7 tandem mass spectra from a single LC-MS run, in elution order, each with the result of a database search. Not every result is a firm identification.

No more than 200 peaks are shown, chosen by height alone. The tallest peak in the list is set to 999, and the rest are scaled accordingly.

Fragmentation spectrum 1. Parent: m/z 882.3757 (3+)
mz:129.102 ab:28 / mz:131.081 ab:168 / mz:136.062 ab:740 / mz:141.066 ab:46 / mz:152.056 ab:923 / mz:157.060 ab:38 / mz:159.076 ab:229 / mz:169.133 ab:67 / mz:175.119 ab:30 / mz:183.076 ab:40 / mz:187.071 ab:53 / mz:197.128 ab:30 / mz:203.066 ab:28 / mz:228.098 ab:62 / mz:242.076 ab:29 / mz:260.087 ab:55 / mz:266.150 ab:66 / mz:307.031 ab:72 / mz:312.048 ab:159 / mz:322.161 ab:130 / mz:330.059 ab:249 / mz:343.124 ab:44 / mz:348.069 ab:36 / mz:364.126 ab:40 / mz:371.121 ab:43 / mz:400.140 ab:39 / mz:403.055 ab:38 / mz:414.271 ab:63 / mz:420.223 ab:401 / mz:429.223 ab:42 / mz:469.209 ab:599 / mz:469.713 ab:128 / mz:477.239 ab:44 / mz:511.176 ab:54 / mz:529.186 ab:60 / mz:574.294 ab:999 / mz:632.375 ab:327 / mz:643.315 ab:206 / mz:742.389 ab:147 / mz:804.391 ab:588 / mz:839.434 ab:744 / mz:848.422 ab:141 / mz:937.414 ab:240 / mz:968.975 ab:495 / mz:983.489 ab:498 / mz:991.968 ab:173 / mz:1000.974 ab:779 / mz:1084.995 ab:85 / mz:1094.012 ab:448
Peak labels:
a2 131.081
b2-H2O 141.066
b2 159.076
PV-CO internal 169.133
y1 175.119
GE internal 187.071
PV internal 197.128
SD internal 203.066
b3-H2O 228.098
SDG-H2O internal 242.076
SDG internal 260.087
y6-H3PO4^2 322.161
b4-H2O 343.124
PVS[Phospho] internal 364.126
y8-H3PO4^2 420.223
y8^2 469.209
y8^2 M+1 469.713
y4 477.239
b6-H2O 529.186
y5 574.294
y6-H3PO4 643.315
y7-H3PO4 742.389
y8-H3PO4 839.434
y17-H3PO4^2 848.422
y8 937.414
y10-H3PO4 983.489
y20-H3PO4^2 1000.974
y22-H3PO4^2 1094.012
Likeliest peptide: ASSDGEGTM[Oxidation]SRPASVDGSPVS[Phospho]PSTNR
Confidence: 90%

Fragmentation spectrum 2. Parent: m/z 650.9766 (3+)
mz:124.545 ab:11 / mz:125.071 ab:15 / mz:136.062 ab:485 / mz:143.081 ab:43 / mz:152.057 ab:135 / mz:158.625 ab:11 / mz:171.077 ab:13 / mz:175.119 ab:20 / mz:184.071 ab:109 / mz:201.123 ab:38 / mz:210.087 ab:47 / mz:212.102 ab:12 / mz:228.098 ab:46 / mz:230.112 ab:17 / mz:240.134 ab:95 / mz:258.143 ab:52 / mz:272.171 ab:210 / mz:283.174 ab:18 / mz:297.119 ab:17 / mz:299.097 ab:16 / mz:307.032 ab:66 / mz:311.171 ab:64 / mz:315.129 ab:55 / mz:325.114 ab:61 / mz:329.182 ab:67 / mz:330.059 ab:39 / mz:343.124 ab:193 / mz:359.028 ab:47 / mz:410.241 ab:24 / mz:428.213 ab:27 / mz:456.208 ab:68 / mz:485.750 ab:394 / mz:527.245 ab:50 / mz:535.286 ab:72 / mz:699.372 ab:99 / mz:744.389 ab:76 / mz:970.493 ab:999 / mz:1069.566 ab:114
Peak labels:
b2-H3PO4 171.077
y1 175.119
TV internal 201.123
AGT-H2O internal 212.102
b3-H3PO4 228.098
AGT internal 230.112
KE-H2O internal 240.134
KE internal 258.143
y2 272.171
AGTV internal 329.182
b4-H3PO4 343.124
b5-H3PO4 456.208
y8^2 485.750
b6-H3PO4 527.245
y9^2 535.286
y13^2 699.372
y8 970.493
y9 1069.566
Likeliest peptide: S[Phospho]TGDIAGTVVPETNKEPR
Confidence: 70%
Not ruled out: ST[Phospho]GDIAGTVVPETNKEPR (confidence 30%)
The site of the modification is ambiguous.

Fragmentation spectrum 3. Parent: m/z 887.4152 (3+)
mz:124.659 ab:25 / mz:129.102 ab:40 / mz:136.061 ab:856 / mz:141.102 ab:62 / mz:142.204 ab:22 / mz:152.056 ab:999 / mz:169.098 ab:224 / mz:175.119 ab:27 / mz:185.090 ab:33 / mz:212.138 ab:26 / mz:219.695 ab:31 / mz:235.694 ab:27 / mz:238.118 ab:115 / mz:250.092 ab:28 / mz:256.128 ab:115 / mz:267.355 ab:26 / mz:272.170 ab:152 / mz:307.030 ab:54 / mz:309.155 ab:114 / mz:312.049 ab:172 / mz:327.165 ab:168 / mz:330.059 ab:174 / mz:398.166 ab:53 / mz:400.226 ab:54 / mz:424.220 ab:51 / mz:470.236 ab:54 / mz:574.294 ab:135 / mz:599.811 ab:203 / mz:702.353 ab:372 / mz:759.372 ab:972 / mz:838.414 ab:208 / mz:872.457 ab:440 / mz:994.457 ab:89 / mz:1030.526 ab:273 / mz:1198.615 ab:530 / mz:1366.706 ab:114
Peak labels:
PA-CO internal 141.102
PA internal 169.098
y1 175.119
PTG-H2O internal 238.118
PTG internal 256.128
y2 272.170
APAS internal 327.165
b5-H2O 398.166
y3 400.226
PAPAS internal 424.220
y4-NH3 470.236
y5 574.294
y13^2 599.811
y7 702.353
y8 759.372
y9 872.457
y11 1030.526
y13 1198.615
y15 1366.706
Likeliest peptide: [Acetyl]-ASGSAGKPTGEAAS[Phospho]PAPASAIGGASSQPR
Confidence: 50%
Not ruled out: [Acetyl]-ASGS[Phospho]AGKPTGEAASPAPASAIGGASSQPR (confidence 20%); [Acetyl]-AS[Phospho]GSAGKPTGEAASPAPASAIGGASSQPR (confidence 10%); [Acetyl]-ASGSAGKPT[Phospho]GEAASPAPASAIGGASSQPR (confidence 5%)
The site of the modification is ambiguous.

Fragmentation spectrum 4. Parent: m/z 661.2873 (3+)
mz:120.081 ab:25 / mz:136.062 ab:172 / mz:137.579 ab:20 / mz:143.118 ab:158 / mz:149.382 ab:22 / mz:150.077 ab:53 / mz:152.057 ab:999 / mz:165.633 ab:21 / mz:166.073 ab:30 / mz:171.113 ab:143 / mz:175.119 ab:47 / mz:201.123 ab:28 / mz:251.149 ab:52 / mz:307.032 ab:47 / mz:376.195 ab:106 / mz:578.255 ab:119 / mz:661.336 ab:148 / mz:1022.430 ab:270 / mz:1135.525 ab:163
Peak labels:
a2 143.118
b2 171.113
y1 175.119
LH internal 251.149
y3 376.195
y5 578.255
y9 1022.430
y10 1135.525
Likeliest peptide: VASGS[Phospho]DLHLTDIDSDSNR
Confidence: 50%
Not ruled out: VAS[Phospho]GSDLHLTDIDSDSNR (confidence 35%)
The site of the modification is ambiguous.

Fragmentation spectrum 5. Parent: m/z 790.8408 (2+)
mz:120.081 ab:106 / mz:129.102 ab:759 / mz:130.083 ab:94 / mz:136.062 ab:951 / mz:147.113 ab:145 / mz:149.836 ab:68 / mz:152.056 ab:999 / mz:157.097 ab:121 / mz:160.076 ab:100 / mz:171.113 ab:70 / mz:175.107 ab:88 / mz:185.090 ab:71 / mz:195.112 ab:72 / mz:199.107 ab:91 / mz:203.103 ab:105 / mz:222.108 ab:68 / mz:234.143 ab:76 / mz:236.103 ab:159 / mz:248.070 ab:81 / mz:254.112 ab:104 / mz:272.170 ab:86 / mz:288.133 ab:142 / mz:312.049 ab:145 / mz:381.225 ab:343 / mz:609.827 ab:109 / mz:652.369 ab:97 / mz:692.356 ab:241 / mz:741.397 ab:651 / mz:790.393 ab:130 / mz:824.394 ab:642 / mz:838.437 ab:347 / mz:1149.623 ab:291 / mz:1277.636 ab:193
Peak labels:
y1-H2O 129.102
y1 147.113
y3 381.225
y12-H3PO4^2 609.827
y6 652.369
y8 838.437
y11 1149.623
Likeliest peptide: S[Phospho]PS[Phospho]PTLGESLAPHK
Confidence: 80%
Not ruled out: S[Phospho]PSPT[Phospho]LGESLAPHK (confidence 5%)
The site of the modification is ambiguous.

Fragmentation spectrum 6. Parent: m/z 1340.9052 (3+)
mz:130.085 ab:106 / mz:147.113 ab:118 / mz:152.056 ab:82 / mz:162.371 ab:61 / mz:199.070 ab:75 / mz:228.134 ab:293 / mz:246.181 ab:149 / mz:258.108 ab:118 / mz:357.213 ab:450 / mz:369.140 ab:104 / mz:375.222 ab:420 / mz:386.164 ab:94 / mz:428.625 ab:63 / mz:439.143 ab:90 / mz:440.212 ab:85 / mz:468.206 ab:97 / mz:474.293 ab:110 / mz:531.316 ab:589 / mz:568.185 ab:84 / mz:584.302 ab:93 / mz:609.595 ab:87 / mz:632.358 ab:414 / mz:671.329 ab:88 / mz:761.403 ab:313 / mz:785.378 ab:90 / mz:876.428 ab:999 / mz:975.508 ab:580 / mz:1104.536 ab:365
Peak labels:
y1-NH3 130.085
y1 147.113
b2 228.134
y2 246.181
QE internal 258.108
y3-H2O 357.213
y3 375.222
QGEA internal 386.164
b5-NH3 468.206
y4 474.293
y5 531.316
b6 584.302
y6 632.358
b7 671.329
y7 761.403
b8 785.378
y8 876.428
y9 975.508
y10 1104.536
Likeliest peptide: VQGEAVSNIQENTQT[Phospho]PTVQEES[Phospho]EEEEVDETGVEVK
Confidence: 40%
Not ruled out: VQGEAVSNIQENTQT[Phospho]PT[Phospho]VQEESEEEEVDETGVEVK (confidence 15%); VQGEAVSNIQENT[Phospho]QT[Phospho]PTVQEESEEEEVDETGVEVK (confidence 10%); VQGEAVSNIQENT[Phospho]QTPTVQEES[Phospho]EEEEVDETGVEVK (confidence 5%); something else (confidence 30%)
The site of the modification is ambiguous.

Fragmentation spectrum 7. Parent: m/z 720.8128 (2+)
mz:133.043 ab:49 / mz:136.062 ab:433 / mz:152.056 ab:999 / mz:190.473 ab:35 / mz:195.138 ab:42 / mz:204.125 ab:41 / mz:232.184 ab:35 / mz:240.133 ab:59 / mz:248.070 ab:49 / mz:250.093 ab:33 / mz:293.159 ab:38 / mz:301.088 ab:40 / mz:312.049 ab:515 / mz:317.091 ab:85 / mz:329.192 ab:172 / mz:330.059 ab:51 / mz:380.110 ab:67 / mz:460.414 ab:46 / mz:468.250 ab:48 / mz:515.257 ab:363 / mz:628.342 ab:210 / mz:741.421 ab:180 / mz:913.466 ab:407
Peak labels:
a1 133.043
b2 248.070
b3-H3PO4 317.091
y3 329.192
y5 515.257
y6 628.342
y7 741.421
y9 913.466
Likeliest peptide: C[Carbamidomethyl]SS[Phospho]LGDLLGEGPR
Confidence: 90%
Not ruled out: C[Carbamidomethyl]S[Phospho]SLGDLLGEGPR (confidence 10%)
The site of the modification is ambiguous.

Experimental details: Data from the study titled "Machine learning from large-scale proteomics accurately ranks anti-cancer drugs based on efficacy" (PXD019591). The biological source of the sample is Homo sapiens. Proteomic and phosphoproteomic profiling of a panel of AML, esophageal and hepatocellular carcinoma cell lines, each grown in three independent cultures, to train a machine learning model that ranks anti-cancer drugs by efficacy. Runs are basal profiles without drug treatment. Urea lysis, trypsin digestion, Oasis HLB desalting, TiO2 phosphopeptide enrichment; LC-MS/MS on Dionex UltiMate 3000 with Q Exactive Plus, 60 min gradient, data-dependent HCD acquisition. Sample details: material: cancer cell line. Peptides were produced with trypsin as the protease. Analysis was carried out on Q Exactive Plus.